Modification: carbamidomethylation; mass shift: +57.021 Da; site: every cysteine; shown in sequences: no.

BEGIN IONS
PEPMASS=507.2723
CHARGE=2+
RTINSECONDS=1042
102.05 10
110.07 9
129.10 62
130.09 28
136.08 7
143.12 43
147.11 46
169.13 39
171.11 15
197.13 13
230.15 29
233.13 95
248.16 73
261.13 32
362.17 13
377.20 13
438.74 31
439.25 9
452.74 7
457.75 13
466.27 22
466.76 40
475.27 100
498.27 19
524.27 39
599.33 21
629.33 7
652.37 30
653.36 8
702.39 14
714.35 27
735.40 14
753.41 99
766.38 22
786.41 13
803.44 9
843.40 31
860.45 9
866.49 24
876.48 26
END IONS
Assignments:
y1	147.11
y2	248.16
y3	377.20
y4	524.27
y5	652.37
y6	753.41
y7	866.49
b2	261.13
b3	362.17
b6	766.38
y1-H2O	129.10
y1-NH3	130.09
y2-H2O	230.15
y6-H2O	735.40
b2-CH4SO	197.13
a2	233.13
parent-CH4SO++	475.27
parent-H2O++	498.27
immonium E	102.05
Candidates, best first:
1) M(ox)LTKFETK, 0.99
Modified residues: oxidation on M1
Calculated monoisotopic mass: 1012.5263 Da
Mass error: +3.7 ppm
Explained intensity: 66%
Bonds covered: 7 of 7
Organism: Homo sapiens

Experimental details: The analysed material came from Homo sapiens. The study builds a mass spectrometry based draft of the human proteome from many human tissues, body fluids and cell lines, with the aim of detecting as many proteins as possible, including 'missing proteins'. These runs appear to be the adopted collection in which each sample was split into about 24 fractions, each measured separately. Proteins were digested with trypsin. Fragmentation by HCD.